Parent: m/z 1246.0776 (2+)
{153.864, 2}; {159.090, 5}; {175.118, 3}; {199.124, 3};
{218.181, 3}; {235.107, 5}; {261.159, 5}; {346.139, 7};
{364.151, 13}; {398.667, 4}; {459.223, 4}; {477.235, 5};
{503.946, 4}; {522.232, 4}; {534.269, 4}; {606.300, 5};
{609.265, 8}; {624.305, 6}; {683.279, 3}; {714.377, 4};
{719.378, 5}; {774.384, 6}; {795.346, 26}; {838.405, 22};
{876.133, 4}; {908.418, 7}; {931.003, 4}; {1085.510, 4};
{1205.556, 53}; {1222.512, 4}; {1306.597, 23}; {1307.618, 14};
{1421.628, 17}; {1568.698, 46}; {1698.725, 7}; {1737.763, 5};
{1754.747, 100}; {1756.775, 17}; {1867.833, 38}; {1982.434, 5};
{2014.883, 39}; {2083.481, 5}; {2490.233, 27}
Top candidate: FSEIFLGEFDTPEAIWSSEMR [near certain, 99%]
PTMs: none
Molecular formula: C114H163N25O36S
Mass error: -0.3 ppm
Share of listed intensity explained: 75%
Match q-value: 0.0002
Protein match: DnaJ homolog subfamily C member 13 (DNAJC13, O75165)
Species: Homo sapiens
Neutral mass: 2490.141 Da
Marked peaks: 175.12 (y1); 522.23 (y4); 609.27 (y5); 795.35 (y6); 908.42 (y7); 1205.56 (y10); 1306.60 (y11); 1421.63 (y12); 1568.70 (y13); 1754.75 (y15); 1867.83 (y16); 2014.88 (y17); 235.11 (b2); 364.15 (b3); 477.24 (b4); 624.31 (b5); 1737.76 (y15-NH3); 346.14 (b3-H2O); 459.22 (b4-H2O); 606.30 (b5-H2O); 719.38 (b6-H2O); 261.16 (int. IF); 159.09 (imm W)

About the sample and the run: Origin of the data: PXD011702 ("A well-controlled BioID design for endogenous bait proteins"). This one is from Homo sapiens. The sample: strain: HCT116; material: cells; treatment: doxorubicin and biotin; dose: doxorubicin 1 µM; biotin 50 µM; time: 24 h; medium: McCoy's 5A with dialyzed FBS; extract: streptavidin enrichment of biotinylated proteins. The protein sample was treated with trypsin for digestion. Instrument = Q Exactive. Where isotope peaks gave a fragment's charge, it was converted to its singly charged m/z.